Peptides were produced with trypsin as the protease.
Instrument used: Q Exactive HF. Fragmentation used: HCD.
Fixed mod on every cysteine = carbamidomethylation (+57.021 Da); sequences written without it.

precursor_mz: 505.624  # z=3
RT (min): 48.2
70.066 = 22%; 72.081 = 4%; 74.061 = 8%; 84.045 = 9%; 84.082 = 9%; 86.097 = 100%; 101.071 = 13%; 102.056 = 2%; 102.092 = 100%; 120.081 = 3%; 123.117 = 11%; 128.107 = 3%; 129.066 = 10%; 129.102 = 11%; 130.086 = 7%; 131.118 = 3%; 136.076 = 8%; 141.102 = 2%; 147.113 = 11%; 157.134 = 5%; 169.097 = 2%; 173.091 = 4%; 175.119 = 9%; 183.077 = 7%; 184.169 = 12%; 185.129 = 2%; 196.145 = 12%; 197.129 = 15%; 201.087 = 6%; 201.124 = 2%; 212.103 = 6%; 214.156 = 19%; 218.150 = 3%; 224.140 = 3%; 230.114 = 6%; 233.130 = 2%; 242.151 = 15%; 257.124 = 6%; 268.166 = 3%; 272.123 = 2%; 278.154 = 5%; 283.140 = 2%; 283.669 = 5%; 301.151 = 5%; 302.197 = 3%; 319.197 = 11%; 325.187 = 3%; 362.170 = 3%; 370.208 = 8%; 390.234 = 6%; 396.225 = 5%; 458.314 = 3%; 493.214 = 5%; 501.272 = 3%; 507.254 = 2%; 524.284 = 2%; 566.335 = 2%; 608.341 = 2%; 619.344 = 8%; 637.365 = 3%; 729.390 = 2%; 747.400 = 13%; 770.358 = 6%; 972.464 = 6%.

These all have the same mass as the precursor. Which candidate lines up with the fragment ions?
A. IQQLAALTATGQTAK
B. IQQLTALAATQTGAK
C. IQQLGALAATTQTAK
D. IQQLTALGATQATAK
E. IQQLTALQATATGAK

Pick D, IQQLTALGATQATAK. Matched b and y ions stand at 7 for A, 7 for B, 7 for C, 10 for D and 8 for E.

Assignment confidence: firm
Ion assignments:
- 74.061: y1++
- 84.045: Q-NH3 immonium
- 84.082: K-NH3 immonium
- 86.097: L/I immonium
- 101.071: Q immonium
- 129.102: y1-H2O+
- 130.086: y1-NH3+
- 147.113: y1+
- 201.124: y2-NH3+
- 212.103: int. GAT-H2O
- 214.156: a2+
- 218.150: y2+
- 224.140: b2-H2O+
- 230.114: int. GAT
- 242.151: b2+
- 283.140: int. ATQ-H2O
- 301.151: int. ATQ
- 319.197: y3+
- 370.208: b3+
- 390.234: y4+
- 501.272: y5-NH3+
- 566.335: b5-H2O+
- 619.344: y6+
- 637.365: y13++
- 729.390: y8-H2O+
- 747.400: y8+